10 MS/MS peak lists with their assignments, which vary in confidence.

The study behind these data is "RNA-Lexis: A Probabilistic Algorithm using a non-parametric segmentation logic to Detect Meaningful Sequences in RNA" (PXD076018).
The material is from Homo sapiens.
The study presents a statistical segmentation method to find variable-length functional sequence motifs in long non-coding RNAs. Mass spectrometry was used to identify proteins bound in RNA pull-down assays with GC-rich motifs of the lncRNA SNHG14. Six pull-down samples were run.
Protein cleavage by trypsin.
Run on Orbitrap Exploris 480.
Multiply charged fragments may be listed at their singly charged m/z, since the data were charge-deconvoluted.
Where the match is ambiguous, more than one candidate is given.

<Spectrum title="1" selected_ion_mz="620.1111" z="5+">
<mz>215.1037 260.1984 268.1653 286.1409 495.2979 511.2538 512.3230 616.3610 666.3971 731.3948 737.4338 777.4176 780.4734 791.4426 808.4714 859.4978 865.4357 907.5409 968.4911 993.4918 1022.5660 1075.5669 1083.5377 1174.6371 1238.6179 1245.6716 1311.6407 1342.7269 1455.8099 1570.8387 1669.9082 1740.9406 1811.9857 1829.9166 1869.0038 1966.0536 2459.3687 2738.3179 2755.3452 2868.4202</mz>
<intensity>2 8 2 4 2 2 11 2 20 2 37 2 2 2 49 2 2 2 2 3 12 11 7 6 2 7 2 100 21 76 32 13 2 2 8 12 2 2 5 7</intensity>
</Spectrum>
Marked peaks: y(8) 968.4911; b(2) +[+57.0215]-EV 286.1409; y(9)-H2O++ 511.2538; b(9)-H2O 1022.5660
Best match: [+57.0215]-EVLAGRPLFPHVLC[+57.0215]HNC[+57.0215]AVEFNFGQK
Estimated probability: 30%

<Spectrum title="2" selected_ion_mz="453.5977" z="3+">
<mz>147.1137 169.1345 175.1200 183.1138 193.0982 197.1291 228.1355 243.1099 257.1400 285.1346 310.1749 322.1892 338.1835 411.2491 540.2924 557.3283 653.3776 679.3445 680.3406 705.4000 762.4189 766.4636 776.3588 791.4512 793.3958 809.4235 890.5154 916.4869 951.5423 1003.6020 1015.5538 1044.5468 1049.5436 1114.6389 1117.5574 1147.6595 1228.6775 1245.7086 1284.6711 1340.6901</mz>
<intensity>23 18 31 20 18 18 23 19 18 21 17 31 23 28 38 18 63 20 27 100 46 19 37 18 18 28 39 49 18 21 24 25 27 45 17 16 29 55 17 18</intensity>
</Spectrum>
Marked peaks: y(1) +K 147.1137; y(2) +Y 310.1749; y(6) 705.4000; y(7) +K[+57.0215] 890.5154; y(8) +L 1003.6020; y(10) +NQ 1245.7086; b(2) +LN 228.1355; y(9)-NH3 1114.6389; y(10)-NH3 1228.6775; b(3)-H2O 338.1835; b(7)-NH3 791.4512
Best match: LNQLK[+57.0215]PGLQYK
Estimated probability: 70%

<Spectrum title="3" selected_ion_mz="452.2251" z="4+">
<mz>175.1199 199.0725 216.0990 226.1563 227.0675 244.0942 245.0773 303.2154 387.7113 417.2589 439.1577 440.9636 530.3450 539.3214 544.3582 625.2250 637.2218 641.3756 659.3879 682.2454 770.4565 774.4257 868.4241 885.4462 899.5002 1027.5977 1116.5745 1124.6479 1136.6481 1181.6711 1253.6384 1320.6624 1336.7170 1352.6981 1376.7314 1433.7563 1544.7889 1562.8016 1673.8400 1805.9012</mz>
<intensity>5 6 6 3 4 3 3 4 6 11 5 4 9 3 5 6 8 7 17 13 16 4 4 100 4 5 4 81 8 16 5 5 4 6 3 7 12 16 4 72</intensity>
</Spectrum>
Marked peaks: y(2) +RK 303.2154; y(4) +QL 544.3582; y(6) +PE 770.4565; y(7) +E 899.5002; y(8) +K 1027.5977; y(9) +P 1124.6479; y(11) +HD 1376.7314; y(12) +G 1433.7563; y(13) +E 1562.8016; b(2) +[+57.0215]-GE 244.0942; b(6) 682.2454; y(13)-H2O 1544.7889; y(14)-H2O 1673.8400; a(2) 216.0990; int EGHD 439.1577
Best match: [+57.0215]-GEEGHDPKEPEQLRK
Estimated probability: 65%
Lower-ranked matches: GE[+57.0215]EGHDPKEPEQLRK (prob. 5%)
Same sequence; the site is what is uncertain.

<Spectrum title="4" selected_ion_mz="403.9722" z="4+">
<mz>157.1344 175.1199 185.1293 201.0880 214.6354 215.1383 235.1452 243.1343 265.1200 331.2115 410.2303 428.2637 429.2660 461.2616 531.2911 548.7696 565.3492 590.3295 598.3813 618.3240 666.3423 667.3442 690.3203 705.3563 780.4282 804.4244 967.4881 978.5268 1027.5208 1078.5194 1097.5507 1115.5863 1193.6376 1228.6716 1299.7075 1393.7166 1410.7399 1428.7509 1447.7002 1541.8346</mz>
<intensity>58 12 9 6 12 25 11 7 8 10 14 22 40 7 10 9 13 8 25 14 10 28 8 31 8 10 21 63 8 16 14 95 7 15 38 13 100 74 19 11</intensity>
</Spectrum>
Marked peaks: y(1) +R 175.1199; y(5) 598.3813; y(7)++ +H[+57.0215]E 461.2616; y(8) +G 978.5268; y(9) +H 1115.5863; y(10) +L 1228.6716; y(10)+++ 410.2303; y(11) +A 1299.7075; y(12) +E 1428.7509; y(13) +I 1541.8346; b(2) +AI 185.1293; y(12)-H2O 1410.7399; a(2) 157.1344; int EA 201.0880; int IE-CO 215.1383; int IE 243.1343
Best match: AIEALHGH[+57.0215]ELRPGR
Estimated probability: 55%
Lower-ranked matches: AIEALHGHE[+57.0215]LRPGR (prob. 15%)
Same sequence; the site is what is uncertain.

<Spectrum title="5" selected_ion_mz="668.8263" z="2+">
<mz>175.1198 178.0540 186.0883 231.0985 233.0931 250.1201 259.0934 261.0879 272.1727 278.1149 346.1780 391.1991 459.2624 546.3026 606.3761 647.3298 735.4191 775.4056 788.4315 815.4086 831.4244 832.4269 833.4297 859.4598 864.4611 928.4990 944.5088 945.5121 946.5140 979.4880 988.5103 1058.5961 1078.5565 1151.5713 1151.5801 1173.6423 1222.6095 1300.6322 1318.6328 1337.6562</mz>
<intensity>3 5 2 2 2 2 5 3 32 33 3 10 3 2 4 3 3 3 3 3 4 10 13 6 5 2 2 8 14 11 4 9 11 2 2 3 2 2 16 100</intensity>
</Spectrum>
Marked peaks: y(5) 546.3026; y(7) +EL 788.4315; y(8) +A 859.4598; y(9) +E 988.5103; y(10) +Y 1151.5713; y(11) +A 1222.6095; b(2) +[+43.0058]-AA 186.0883
Best match: [+43.0058]-AAYEAELGDARK
Estimated probability: 40%

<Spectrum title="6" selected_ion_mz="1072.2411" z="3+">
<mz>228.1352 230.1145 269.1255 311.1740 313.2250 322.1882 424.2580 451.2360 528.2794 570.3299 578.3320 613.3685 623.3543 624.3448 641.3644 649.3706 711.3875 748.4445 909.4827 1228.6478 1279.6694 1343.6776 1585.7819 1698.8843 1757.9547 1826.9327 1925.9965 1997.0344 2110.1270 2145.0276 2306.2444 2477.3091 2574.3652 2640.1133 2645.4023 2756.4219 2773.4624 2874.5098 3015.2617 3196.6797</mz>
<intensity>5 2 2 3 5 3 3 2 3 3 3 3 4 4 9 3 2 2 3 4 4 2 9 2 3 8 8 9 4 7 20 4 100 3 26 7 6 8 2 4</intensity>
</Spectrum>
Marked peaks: y(2) +FR 322.1882; y(3) +E 451.2360; y(5) +FL 711.3875; y(9) 1228.6478; y(10) +D 1343.6776; y(12) +NQ 1585.7819; y(13) +I 1698.8843; y(14) +Q 1826.9327; y(15) +V 1925.9965; y(16) +A 1997.0344; y(17) +L 2110.1270; y(19) +PV 2306.2444; y(21) +GN 2477.3091; y(22) +P 2574.3652; y(23) +A 2645.4023; y(24) +Q 2773.4624; y(25) +T 2874.5098; b(3) +LGG 228.1352; b(6) +LTQ 570.3299; b(7) +A 641.3644; b(10) +PGN 909.4827; y(24)-NH3 2756.4219; b(5)-H2O 424.2580; b(7)-H2O 623.3543; b(7)-NH3 624.3448; a(7) 613.3685; int TQ 230.1145; int PGN 269.1255; int NPV 311.1740; int PGNPVL 578.3320
Best match: LGGLTQAPGNPVLAVQINQDK[+57.0215]NFAFLEFR
Estimated probability: 70%

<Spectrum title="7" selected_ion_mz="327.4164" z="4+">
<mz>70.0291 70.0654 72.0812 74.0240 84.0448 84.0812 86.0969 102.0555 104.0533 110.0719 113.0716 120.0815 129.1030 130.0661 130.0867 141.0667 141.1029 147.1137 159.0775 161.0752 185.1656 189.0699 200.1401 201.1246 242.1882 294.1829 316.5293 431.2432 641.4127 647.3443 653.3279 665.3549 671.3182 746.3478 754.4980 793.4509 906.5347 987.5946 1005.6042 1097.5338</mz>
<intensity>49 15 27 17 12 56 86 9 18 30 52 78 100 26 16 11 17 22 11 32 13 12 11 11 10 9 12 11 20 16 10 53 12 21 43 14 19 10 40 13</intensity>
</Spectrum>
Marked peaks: y(1) +K 147.1137; y(2) +F 294.1829; y(3) +H 431.2432; y(6) +GEE 746.3478; y(1)-H2O 129.1030; y(1)-NH3 130.0867; y(5)-H2O 671.3182; immonium E-H2O 84.0448; immonium K-NH3 84.0812; immonium L/I 86.0969; immonium E 102.0555; immonium H 110.0719; immonium F 120.0815
Best match: [+57.0215]-FKDLGEEHFK
Estimated probability: 30%
Lower-ranked matches: FK[+57.0215]DLGEEHFK (prob. 10%)
Same sequence; the site is what is uncertain.

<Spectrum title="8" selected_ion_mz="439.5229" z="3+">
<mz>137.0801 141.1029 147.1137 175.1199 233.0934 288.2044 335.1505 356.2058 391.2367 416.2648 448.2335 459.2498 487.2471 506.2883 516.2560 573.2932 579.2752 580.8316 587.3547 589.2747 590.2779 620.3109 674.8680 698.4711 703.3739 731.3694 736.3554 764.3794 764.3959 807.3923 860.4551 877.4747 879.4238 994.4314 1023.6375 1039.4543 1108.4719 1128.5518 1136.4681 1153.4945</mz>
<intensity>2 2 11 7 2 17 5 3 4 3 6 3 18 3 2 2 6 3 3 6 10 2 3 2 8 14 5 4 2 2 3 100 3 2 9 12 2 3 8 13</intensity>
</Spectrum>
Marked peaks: y(1) +R 175.1199; y(2) +C[+57.0215] 335.1505; y(3) +I 448.2335; y(4) +M 579.2752; y(5) +K[+57.0215] 764.3959; y(6) +D 879.4238; y(7) +C[+57.0215] 1039.4543; y(8) +N 1153.4945; y(8)-NH3 1136.4681
Best match: YNC[+57.0215]DK[+57.0215]MIC[+57.0215]R
Estimated probability: 75%

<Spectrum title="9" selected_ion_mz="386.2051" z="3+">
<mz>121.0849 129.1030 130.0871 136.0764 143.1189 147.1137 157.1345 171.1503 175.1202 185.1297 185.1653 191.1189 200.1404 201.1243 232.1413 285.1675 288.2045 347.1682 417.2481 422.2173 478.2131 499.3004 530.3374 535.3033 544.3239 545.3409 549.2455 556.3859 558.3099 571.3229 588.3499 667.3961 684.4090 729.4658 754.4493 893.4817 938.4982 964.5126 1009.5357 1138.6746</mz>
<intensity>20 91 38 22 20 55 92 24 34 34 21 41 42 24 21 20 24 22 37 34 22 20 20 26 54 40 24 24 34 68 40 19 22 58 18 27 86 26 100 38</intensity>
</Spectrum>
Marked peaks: y(1) +K 147.1137; y(8) 938.4982; y(9) +A 1009.5357; y(1)-H2O 129.1030; y(1)-NH3 130.0871; a(2) 191.1189; immonium Y 136.0764
Best match: FAGDK[+57.0215]GYLTK
Estimated probability: 25%
Lower-ranked matches: [+57.0215]-FAGDKGYLTK (prob. 5%); FAGD[+57.0215]KGYLTK (prob. 5%)
Same sequence; the site is what is uncertain.

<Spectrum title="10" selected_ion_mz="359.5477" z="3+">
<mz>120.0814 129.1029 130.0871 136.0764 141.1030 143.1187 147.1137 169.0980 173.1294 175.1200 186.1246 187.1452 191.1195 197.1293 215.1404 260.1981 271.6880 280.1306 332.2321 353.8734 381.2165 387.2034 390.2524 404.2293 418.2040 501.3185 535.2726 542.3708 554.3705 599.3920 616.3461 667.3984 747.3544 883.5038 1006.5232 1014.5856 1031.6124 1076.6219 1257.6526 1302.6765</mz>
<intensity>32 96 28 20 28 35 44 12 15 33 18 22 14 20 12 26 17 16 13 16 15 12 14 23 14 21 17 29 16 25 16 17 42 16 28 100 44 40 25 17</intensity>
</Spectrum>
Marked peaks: y(1) +K 147.1137; y(2) +K[+57.0215] 332.2321; y(4) +PL 542.3708; y(4)++ 271.6880; y(5) +G 599.3920; b(5) 535.2726; y(1)-H2O 129.1029; y(1)-NH3 130.0871; p-NH3+++ 353.8734; immonium F 120.0814
Best match: KAFMGPLK[+57.0215]K
Estimated probability: 60%
Lower-ranked matches: K[+57.0215]AFMGPLKK (prob. 25%)
Same sequence; the site is what is uncertain.
Source protein: Large ribosomal subunit protein uL3 (RPL3, P39023); Residues: 386-394